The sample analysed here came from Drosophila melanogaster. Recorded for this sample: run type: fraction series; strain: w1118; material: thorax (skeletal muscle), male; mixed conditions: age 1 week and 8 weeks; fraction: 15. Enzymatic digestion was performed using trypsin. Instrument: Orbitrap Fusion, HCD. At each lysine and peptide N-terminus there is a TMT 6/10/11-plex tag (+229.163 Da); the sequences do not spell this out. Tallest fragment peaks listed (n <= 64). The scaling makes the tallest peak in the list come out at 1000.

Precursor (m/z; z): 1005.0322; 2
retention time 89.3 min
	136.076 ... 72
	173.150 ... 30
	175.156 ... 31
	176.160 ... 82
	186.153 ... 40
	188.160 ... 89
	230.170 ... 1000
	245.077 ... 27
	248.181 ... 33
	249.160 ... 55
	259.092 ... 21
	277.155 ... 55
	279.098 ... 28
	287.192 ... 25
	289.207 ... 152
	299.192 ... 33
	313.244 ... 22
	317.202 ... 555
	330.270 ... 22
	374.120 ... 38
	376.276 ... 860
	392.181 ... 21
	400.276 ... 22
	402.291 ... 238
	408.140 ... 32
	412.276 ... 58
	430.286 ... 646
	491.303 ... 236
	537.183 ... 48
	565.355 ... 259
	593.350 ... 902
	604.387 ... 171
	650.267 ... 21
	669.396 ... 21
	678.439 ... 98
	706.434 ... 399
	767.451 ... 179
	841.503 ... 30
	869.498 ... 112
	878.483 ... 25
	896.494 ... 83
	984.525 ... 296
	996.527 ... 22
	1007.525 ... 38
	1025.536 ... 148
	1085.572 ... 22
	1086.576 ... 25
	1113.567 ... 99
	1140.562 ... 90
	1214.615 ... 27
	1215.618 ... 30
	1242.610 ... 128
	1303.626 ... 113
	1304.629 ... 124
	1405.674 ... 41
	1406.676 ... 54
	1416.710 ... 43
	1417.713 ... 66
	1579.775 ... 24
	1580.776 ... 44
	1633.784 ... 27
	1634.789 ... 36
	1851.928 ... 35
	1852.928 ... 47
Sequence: SLYIYDEEYLDK
P(correct): 0.99
Could also be: none found
Molecular formula: C88[13C]8H143N15[15N]2O29; Error: +2.6 ppm; Explained intensity: 93%; Bonds covered: 11 of 11; Source protein: Neprilysin-like 18 (Nepl18, Q9VAS2); Protein positions: 296-307
Peaks accounted for:
	136.076 ... 72 (Y immonium)
	173.150 ... 30 (?)
	175.156 ... 31 (?)
	176.160 ... 82 (?)
	186.153 ... 40 (?)
	188.160 ... 89 (?)
	230.170 ... 1000 (intact tag)
	245.077 ... 27 (int DE)
	248.181 ... 33 (?)
	249.160 ... 55 (int LY-CO)
	259.092 ... 21 (int EE)
	277.155 ... 55 (int LY)
	279.098 ... 28 (int YD)
	287.192 ... 25 (?)
	289.207 ... 152 (a1)
	299.192 ... 33 (?)
	313.244 ... 22 (?)
	317.202 ... 555 (b1)
	330.270 ... 22 (?)
	374.120 ... 38 (int DEE)
	376.276 ... 860 (y1)
	392.181 ... 21 (int IYD)
	400.276 ... 22 (?)
	402.291 ... 238 (a2)
	408.140 ... 32 (int YDE)
	412.276 ... 58 (b2-H2O)
	430.286 ... 646 (b2)
	491.303 ... 236 (y2)
	537.183 ... 48 (int YDEE)
	565.355 ... 259 (a3)
	593.350 ... 902 (b3)
	604.387 ... 171 (y3)
	650.267 ... 21 (?)
	669.396 ... 21 (?)
	678.439 ... 98 (a4)
	706.434 ... 399 (b4)
	767.451 ... 179 (y4)
	841.503 ... 30 (a5)
	869.498 ... 112 (b5)
	878.483 ... 25 (y5-H2O)
	896.494 ... 83 (y5)
	984.525 ... 296 (b6)
	996.527 ... 22 (?)
	1007.525 ... 38 (y6-H2O)
	1025.536 ... 148 (y6)
	1085.572 ... 22 (a7)
	1086.576 ... 25 (a7 iso1)
	1113.567 ... 99 (b7)
	1140.562 ... 90 (y7)
	1214.615 ... 27 (a8)
	1215.618 ... 30 (a8 iso1)
	1242.610 ... 128 (b8)
	1303.626 ... 113 (y8)
	1304.629 ... 124 (y8 iso1)
	1405.674 ... 41 (b9)
	1406.676 ... 54 (b9 iso1)
	1416.710 ... 43 (y9)
	1417.713 ... 66 (y9 iso1)
	1579.775 ... 24 (y10)
	1580.776 ... 44 (y10 iso1)
	1633.784 ... 27 (b11)
	1634.789 ... 36 (b11 iso1)
	1851.928 ... 35 (?)
	1852.928 ... 47 (?)